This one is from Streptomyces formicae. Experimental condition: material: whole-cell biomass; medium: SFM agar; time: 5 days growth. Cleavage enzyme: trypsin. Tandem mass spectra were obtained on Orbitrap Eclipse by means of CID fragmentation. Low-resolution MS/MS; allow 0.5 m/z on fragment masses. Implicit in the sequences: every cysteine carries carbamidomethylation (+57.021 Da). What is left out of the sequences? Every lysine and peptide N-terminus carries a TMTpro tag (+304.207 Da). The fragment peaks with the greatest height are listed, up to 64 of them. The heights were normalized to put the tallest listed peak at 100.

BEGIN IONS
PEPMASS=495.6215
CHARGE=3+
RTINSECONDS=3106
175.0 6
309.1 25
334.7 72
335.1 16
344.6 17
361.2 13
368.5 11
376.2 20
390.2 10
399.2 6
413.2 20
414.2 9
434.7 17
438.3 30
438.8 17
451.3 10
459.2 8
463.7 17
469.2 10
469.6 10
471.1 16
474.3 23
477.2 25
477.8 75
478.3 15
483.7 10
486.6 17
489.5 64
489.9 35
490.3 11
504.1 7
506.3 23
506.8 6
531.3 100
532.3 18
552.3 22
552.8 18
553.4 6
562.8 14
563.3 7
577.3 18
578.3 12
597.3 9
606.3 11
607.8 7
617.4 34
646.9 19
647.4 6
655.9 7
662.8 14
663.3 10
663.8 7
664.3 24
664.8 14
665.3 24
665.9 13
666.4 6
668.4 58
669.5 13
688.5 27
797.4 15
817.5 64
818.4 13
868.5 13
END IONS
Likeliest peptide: ALQAEHGLSVR [99%]
Elemental formula: C58[13C]7H110N18[15N]2O19
Calculated monoisotopic mass: 1483.8432 Da
Precursor mass error: -0.3 ppm
Bonds covered: 9 of 10
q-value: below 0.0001
Protein: Transcriptional regulator, MarR family (KY5_4027, A0A291QC67)
Residues: 32-42
Order not shown by the fragments: L2-Q3
Peaks accounted for: 175.0 y1, 334.7 y6^2+, 361.2 y3, 376.2 b1, 399.2 y7^2+, 434.7 y8^2+, 474.3 y4, 477.8 b6^2+, 489.9 precursor-H2O^3+, 506.3 b7^2+, 531.3 y5, 532.3 y5 isotope, 562.8 b8^2+, 606.3 b9^2+, 617.4 b3, 646.9 b10-H2O^2+, 655.9 b10^2+, 668.4 y6, 669.5 y6 isotope, 688.5 b4, 797.4 y7, 817.5 b5, 818.4 b5 isotope, 868.5 y8